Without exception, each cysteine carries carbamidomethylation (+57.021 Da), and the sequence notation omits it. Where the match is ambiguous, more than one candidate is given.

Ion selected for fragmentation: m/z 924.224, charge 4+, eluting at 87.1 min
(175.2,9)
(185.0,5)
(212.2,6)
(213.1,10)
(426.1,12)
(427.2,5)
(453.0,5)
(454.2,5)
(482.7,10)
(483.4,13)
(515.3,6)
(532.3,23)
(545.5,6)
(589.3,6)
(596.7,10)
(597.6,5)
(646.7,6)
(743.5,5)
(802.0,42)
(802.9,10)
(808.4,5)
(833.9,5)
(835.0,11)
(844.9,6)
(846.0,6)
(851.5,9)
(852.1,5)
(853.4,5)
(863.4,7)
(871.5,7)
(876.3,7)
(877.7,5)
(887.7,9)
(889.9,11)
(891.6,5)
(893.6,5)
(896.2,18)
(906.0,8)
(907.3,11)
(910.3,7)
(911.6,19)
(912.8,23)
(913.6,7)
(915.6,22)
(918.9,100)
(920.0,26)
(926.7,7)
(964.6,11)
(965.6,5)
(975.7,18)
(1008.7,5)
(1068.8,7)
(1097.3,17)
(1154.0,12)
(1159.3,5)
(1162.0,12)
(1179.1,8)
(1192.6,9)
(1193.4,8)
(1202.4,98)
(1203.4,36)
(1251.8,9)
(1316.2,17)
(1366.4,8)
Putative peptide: NPPDDVNVIVEVPLGGEPIKYEMDKDAGTLVVDR (probable)
Elemental formula: C162H261N41O55S | Intensity explained: 43% | Order not fixed by the main ion series: N1-P2, P3-V8, G16-E17, P18-D33
Fragment ions:
| m/z | ion |
|---|---|
| 175.2 | y1 |
| 212.2 | b2 |
| 482.7 | b9^2 |
| 532.3 | b10^2 |
| 802.0 | y22^3 |
| 835.0 | y23^3 |
| 851.5 | b8 |
| 912.8 | b18-H2O^2 |
| 964.6 | b9 |
| 965.6 | b9+i |
| 975.7 | y17^2 |
| 1068.8 | y19^2 |
| 1097.3 | y20^2 |
| 1154.0 | y21^2 |
| 1162.0 | y32^3 |
| 1179.1 | b22-H2O^2 |
| 1192.6 | b11 |
| 1193.4 | b11+i |
| 1202.4 | y22^2 |
| 1251.8 | y23^2 |
| 1316.2 | y24^2 |

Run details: Origin (species): Methylorubrum extorquens PA1. Sample conditions: strain: PA1; material: bacterial cells; setting: in planta (Arabidopsis thaliana phyllosphere). Digestion protease: trypsin. The peptide ions were fragmented by HCD; the mass spectrometer was Orbitrap Fusion. Fragments were measured at unit resolution, so match them within 0.5 m/z.